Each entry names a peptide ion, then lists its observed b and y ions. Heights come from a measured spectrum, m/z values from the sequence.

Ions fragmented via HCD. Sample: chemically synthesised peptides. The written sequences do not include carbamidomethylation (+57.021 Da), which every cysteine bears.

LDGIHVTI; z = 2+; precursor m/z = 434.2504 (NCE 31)
mass = 132.102 | i = 60.0 | ann = y1
mass = 229.118 | i = 26.0 | ann = b2
mass = 233.150 | i = 33.0 | ann = y2
mass = 469.277 | i = 40.0 | ann = y4
mass = 536.283 | i = 23.0 | ann = b5
mass = 635.351 | i = 14.0 | ann = b6
mass = 639.382 | i = 26.0 | ann = y6
mass = 736.399 | i = 26.0 | ann = b7
mass = 754.409 | i = 100.0 | ann = y7

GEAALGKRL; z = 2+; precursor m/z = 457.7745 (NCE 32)
mass = 187.071 | i = 68.0 | ann = b2
mass = 237.163 | i = 2.0 | ann = y4^2
mass = 258.108 | i = 52.0 | ann = b3
mass = 288.203 | i = 5.0 | ann = y2
mass = 293.705 | i = 17.0 | ann = y5^2
mass = 329.146 | i = 20.0 | ann = b4
mass = 329.224 | i = 19.0 | ann = y6^2
mass = 364.742 | i = 34.0 | ann = y7^2
mass = 392.227 | i = 3.0 | ann = b8^2
mass = 416.298 | i = 7.0 | ann = y3
mass = 429.264 | i = 4.0 | ann = y8^2
mass = 442.230 | i = 2.0 | ann = b5
mass = 473.319 | i = 100.0 | ann = y4
mass = 586.404 | i = 76.0 | ann = y5
mass = 657.441 | i = 56.0 | ann = y6
mass = 728.478 | i = 64.0 | ann = y7

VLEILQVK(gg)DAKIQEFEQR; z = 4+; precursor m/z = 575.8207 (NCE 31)
mass = 175.119 | i = 6.0 | ann = y1
mass = 213.160 | i = 62.0 | ann = b2
mass = 290.148 | i = 2.0 | ann = y4^2
mass = 303.178 | i = 25.0 | ann = y2
mass = 342.202 | i = 23.0 | ann = b3
mass = 418.698 | i = 4.0 | ann = y6^2
mass = 432.220 | i = 9.0 | ann = y3
mass = 455.286 | i = 11.0 | ann = b4
mass = 475.241 | i = 4.0 | ann = y7^2
mass = 502.595 | i = 7.0 | ann = y11^3
mass = 535.618 | i = 15.0 | ann = y12^3
mass = 539.288 | i = 14.0 | ann = y8^2
mass = 568.370 | i = 5.0 | ann = b5
mass = 574.807 | i = 36.0 | ann = y9^2
mass = 578.304 | i = 12.0 | ann = y13^3
mass = 579.289 | i = 22.0 | ann = y4
mass = 615.999 | i = 46.0 | ann = y14^3
mass = 632.320 | i = 42.0 | ann = y10^2
mass = 653.693 | i = 18.0 | ann = y15^3
mass = 696.708 | i = 22.0 | ann = y16^3
mass = 708.331 | i = 27.0 | ann = y5
mass = 734.402 | i = 14.0 | ann = y17^3
mass = 753.389 | i = 100.0 | ann = y11^2
mass = 802.923 | i = 97.0 | ann = y12^2
mass = 836.390 | i = 37.0 | ann = y6
mass = 866.952 | i = 66.0 | ann = y13^2
mass = 923.495 | i = 84.0 | ann = y14^2
mass = 949.474 | i = 23.0 | ann = y7
mass = 980.037 | i = 20.0 | ann = y15^2
mass = 1044.558 | i = 5.0 | ann = y16^2
mass = 1077.569 | i = 3.0 | ann = y8
mass = 1148.606 | i = 7.0 | ann = y9
mass = 1263.633 | i = 5.0 | ann = y10
mass = 1505.771 | i = 1.0 | ann = y11

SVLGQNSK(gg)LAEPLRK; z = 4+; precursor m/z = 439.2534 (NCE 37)
mass = 147.113 | i = 5.0 | ann = y1
mass = 187.108 | i = 27.0 | ann = b2
mass = 257.179 | i = 17.0 | ann = y4^2
mass = 303.214 | i = 8.0 | ann = y2
mass = 357.213 | i = 2.0 | ann = b4
mass = 416.298 | i = 9.0 | ann = y3
mass = 513.351 | i = 100.0 | ann = y4
mass = 534.830 | i = 2.0 | ann = y8^2
mass = 578.346 | i = 3.0 | ann = y9^2
mass = 635.367 | i = 5.0 | ann = y10^2
mass = 642.393 | i = 32.0 | ann = y5
mass = 713.430 | i = 59.0 | ann = y6
mass = 727.907 | i = 5.0 | ann = y12^2
mass = 826.515 | i = 37.0 | ann = y7
mass = 1068.652 | i = 4.0 | ann = y8
mass = 1155.684 | i = 5.0 | ann = y9
mass = 1269.727 | i = 3.0 | ann = y10

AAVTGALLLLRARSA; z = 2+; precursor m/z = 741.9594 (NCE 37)
mass = 143.081 | i = 24.0 | ann = b2
mass = 177.087 | i = 2.0 | ann = y2
mass = 242.150 | i = 24.0 | ann = b3
mass = 333.188 | i = 5.0 | ann = y3
mass = 343.198 | i = 17.0 | ann = b4
mass = 393.751 | i = 2.0 | ann = y7^2
mass = 400.219 | i = 9.0 | ann = b5
mass = 404.225 | i = 11.0 | ann = y4
mass = 450.293 | i = 3.0 | ann = y8^2
mass = 471.256 | i = 13.0 | ann = b6
mass = 506.835 | i = 5.0 | ann = y9^2
mass = 542.353 | i = 3.0 | ann = y10^2
mass = 560.326 | i = 3.0 | ann = y5
mass = 570.864 | i = 7.0 | ann = y11^2
mass = 584.340 | i = 7.0 | ann = b7
mass = 621.388 | i = 22.0 | ann = y12^2
mass = 653.919 | i = 20.0 | ann = b13^2
mass = 670.922 | i = 19.0 | ann = y13^2
mass = 673.410 | i = 4.0 | ann = y6
mass = 697.424 | i = 12.0 | ann = b8
mass = 706.441 | i = 100.0 | ann = y14^2
mass = 786.494 | i = 5.0 | ann = y7
mass = 899.578 | i = 6.0 | ann = y8
mass = 1012.663 | i = 6.0 | ann = y9
mass = 1079.693 | i = 3.0 | ann = b11
mass = 1083.700 | i = 4.0 | ann = y10
mass = 1140.721 | i = 10.0 | ann = y11
mass = 1241.769 | i = 12.0 | ann = y12

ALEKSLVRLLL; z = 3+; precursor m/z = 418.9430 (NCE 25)
mass = 132.102 | i = 54.0 | ann = y1
mass = 185.128 | i = 36.0 | ann = b2
mass = 245.186 | i = 9.0 | ann = y2
mass = 314.171 | i = 5.0 | ann = b3
mass = 442.266 | i = 4.0 | ann = b4
mass = 449.279 | i = 33.0 | ann = b8^2
mass = 471.329 | i = 21.0 | ann = y8^2
mass = 505.821 | i = 72.0 | ann = b9^2
mass = 514.371 | i = 43.0 | ann = y4
mass = 529.298 | i = 8.0 | ann = b5
mass = 535.850 | i = 100.0 | ann = y9^2
mass = 562.364 | i = 82.0 | ann = b10^2
mass = 592.392 | i = 74.0 | ann = y10^2
mass = 613.440 | i = 39.0 | ann = y5
mass = 642.382 | i = 11.0 | ann = b6
mass = 726.524 | i = 10.0 | ann = y6
mass = 813.556 | i = 50.0 | ann = y7
mass = 941.651 | i = 5.0 | ann = y8

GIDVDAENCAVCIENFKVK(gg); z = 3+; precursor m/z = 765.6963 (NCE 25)
mass = 171.113 | i = 48.0 | ann = b2
mass = 261.156 | i = 45.0 | ann = y1
mass = 286.140 | i = 100.0 | ann = b3
mass = 360.224 | i = 34.0 | ann = y2
mass = 385.208 | i = 18.0 | ann = b4
mass = 488.319 | i = 33.0 | ann = y3
mass = 500.235 | i = 8.0 | ann = b5
mass = 576.298 | i = 13.0 | ann = y8^2
mass = 635.388 | i = 21.0 | ann = y4
mass = 700.315 | i = 9.0 | ann = b7
mass = 749.430 | i = 48.0 | ann = y5
mass = 798.387 | i = 16.0 | ann = y12^2
mass = 862.908 | i = 14.0 | ann = y13^2
mass = 878.473 | i = 78.0 | ann = y6
mass = 898.427 | i = 26.0 | ann = y14^2
mass = 955.940 | i = 62.0 | ann = y15^2
mass = 974.388 | i = 11.0 | ann = b9
mass = 991.557 | i = 39.0 | ann = y7
mass = 1005.475 | i = 30.0 | ann = y16^2
mass = 1045.426 | i = 8.0 | ann = b10
mass = 1062.988 | i = 60.0 | ann = y17^2
mass = 1144.494 | i = 15.0 | ann = b11
mass = 1151.588 | i = 74.0 | ann = y8
mass = 1250.656 | i = 31.0 | ann = y9
mass = 1321.693 | i = 11.0 | ann = y10
mass = 1481.724 | i = 9.0 | ann = y11

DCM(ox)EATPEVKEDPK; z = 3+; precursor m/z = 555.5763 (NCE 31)
mass = 147.113 | i = 8.0 | ann = y1
mass = 244.166 | i = 100.0 | ann = y2
mass = 276.065 | i = 13.0 | ann = b2
mass = 423.100 | i = 6.0 | ann = b3
mass = 471.251 | i = 6.0 | ann = y8^2
mass = 521.774 | i = 3.0 | ann = y9^2
mass = 552.143 | i = 4.0 | ann = b4
mass = 557.293 | i = 3.0 | ann = y10^2
mass = 621.814 | i = 4.0 | ann = y11^2
mass = 623.180 | i = 4.0 | ann = b5
mass = 653.768 | i = 4.0 | ann = b11^2
mass = 695.332 | i = 7.0 | ann = y12^2
mass = 711.282 | i = 1.0 | ann = b12^2
mass = 715.398 | i = 3.0 | ann = y6
mass = 724.228 | i = 5.0 | ann = b6
mass = 941.494 | i = 10.0 | ann = y8
mass = 1042.542 | i = 2.0 | ann = y9
mass = 1113.579 | i = 1.0 | ann = y10

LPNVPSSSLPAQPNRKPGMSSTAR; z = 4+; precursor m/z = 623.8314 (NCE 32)
mass = 175.119 | i = 2.0 | ann = y1
mass = 211.144 | i = 5.0 | ann = b2
mass = 325.187 | i = 12.0 | ann = b3
mass = 403.695 | i = 2.0 | ann = y8^2
mass = 424.255 | i = 14.0 | ann = b4
mass = 434.236 | i = 1.0 | ann = y4
mass = 434.563 | i = 3.0 | ann = y12^3
mass = 477.249 | i = 2.0 | ann = y13^3
mass = 521.268 | i = 3.0 | ann = y5
mass = 533.279 | i = 27.0 | ann = y15^3
mass = 570.974 | i = 1.0 | ann = y16^3
mass = 602.814 | i = 1.0 | ann = y11^2
mass = 628.995 | i = 2.0 | ann = y18^3
mass = 651.341 | i = 55.0 | ann = y12^2
mass = 658.006 | i = 2.0 | ann = y19^3
mass = 690.357 | i = 45.0 | ann = y20^3
mass = 695.372 | i = 2.0 | ann = b7
mass = 709.330 | i = 2.0 | ann = y7
mass = 715.370 | i = 12.0 | ann = y13^2
mass = 723.380 | i = 3.0 | ann = y21^3
mass = 750.889 | i = 16.0 | ann = y14^2
mass = 782.404 | i = 8.0 | ann = b8
mass = 799.415 | i = 100.0 | ann = y15^2
mass = 806.383 | i = 5.0 | ann = y8
mass = 855.957 | i = 5.0 | ann = y16^2
mass = 895.488 | i = 6.0 | ann = b9
mass = 899.473 | i = 7.0 | ann = y17^2
mass = 934.477 | i = 2.0 | ann = y9
mass = 942.989 | i = 14.0 | ann = y18^2
mass = 986.505 | i = 14.0 | ann = y19^2
mass = 1035.031 | i = 13.0 | ann = y20^2

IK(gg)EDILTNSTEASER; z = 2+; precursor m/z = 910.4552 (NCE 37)
mass = 175.119 | i = 29.0 | ann = y1
mass = 304.162 | i = 5.0 | ann = y2
mass = 356.229 | i = 12.0 | ann = b2
mass = 391.194 | i = 9.0 | ann = y3
mass = 462.231 | i = 31.0 | ann = y4
mass = 485.272 | i = 10.0 | ann = b3
mass = 591.273 | i = 8.0 | ann = y5
mass = 600.299 | i = 17.0 | ann = b4
mass = 692.321 | i = 10.0 | ann = y6
mass = 713.383 | i = 8.0 | ann = b5
mass = 779.353 | i = 26.0 | ann = y7
mass = 893.396 | i = 34.0 | ann = y8
mass = 994.444 | i = 91.0 | ann = y9
mass = 1107.528 | i = 100.0 | ann = y10
mass = 1220.612 | i = 43.0 | ann = y11
mass = 1335.639 | i = 50.0 | ann = y12
mass = 1464.681 | i = 64.0 | ann = y13

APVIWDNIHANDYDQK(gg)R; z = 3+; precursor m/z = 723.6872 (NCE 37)
mass = 169.097 | i = 82.0 | ann = b2
mass = 175.119 | i = 27.0 | ann = y1
mass = 268.166 | i = 48.0 | ann = b3
mass = 381.250 | i = 6.0 | ann = b4
mass = 417.257 | i = 8.0 | ann = y2
mass = 545.315 | i = 56.0 | ann = y3
mass = 630.789 | i = 42.0 | ann = y9^2
mass = 660.342 | i = 19.0 | ann = y4
mass = 687.331 | i = 7.0 | ann = y10^2
mass = 744.353 | i = 10.0 | ann = y11^2
mass = 801.866 | i = 9.0 | ann = y12^2
mass = 823.406 | i = 46.0 | ann = y5
mass = 894.906 | i = 16.0 | ann = y13^2
mass = 938.433 | i = 20.0 | ann = y6
mass = 951.448 | i = 15.0 | ann = y14^2
mass = 1000.982 | i = 4.0 | ann = y15^2
mass = 1052.476 | i = 62.0 | ann = y7
mass = 1123.513 | i = 100.0 | ann = y8
mass = 1260.572 | i = 74.0 | ann = y9
mass = 1373.656 | i = 5.0 | ann = y10
mass = 1602.725 | i = 6.0 | ann = y12

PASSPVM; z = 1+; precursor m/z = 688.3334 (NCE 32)
mass = 150.058 | i = 3.0 | ann = y1
mass = 169.097 | i = 28.0 | ann = b2
mass = 249.127 | i = 13.0 | ann = y2
mass = 256.129 | i = 26.0 | ann = b3
mass = 343.161 | i = 38.0 | ann = b4
mass = 346.180 | i = 100.0 | ann = y3
mass = 433.212 | i = 20.0 | ann = y4
mass = 440.214 | i = 20.0 | ann = b5
mass = 539.282 | i = 17.0 | ann = b6